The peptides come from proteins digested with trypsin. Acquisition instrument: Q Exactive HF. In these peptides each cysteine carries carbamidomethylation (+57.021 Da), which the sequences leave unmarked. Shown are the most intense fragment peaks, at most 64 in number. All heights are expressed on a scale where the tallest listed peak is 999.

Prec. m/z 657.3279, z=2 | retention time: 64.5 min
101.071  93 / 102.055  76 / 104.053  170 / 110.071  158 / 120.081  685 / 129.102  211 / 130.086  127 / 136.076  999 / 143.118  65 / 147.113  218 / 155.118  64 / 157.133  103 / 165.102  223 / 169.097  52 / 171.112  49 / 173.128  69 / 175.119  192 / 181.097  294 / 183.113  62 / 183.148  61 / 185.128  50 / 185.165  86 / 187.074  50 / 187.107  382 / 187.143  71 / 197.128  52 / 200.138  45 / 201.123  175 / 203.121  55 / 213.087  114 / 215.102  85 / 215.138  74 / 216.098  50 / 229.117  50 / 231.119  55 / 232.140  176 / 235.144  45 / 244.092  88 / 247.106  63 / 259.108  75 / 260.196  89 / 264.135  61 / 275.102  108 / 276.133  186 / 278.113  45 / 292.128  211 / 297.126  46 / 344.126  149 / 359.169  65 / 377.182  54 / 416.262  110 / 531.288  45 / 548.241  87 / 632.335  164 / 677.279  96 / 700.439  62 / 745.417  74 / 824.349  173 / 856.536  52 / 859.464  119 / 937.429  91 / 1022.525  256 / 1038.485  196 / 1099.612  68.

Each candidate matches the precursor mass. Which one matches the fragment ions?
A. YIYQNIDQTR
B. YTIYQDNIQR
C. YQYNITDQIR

(C)
A count of matched b and y ions gives 3 for A, 2 for B and 8 for C.

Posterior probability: 0.99
Peak identities: 101.071: imm Q, 136.076: imm Y, 175.119: y1, 264.135: a2, 275.102: b2-NH3, 292.128: b2, 416.262: y3, 531.288: y4, 632.335: y5, 745.417: y6, 859.464: y7, 1022.525: y8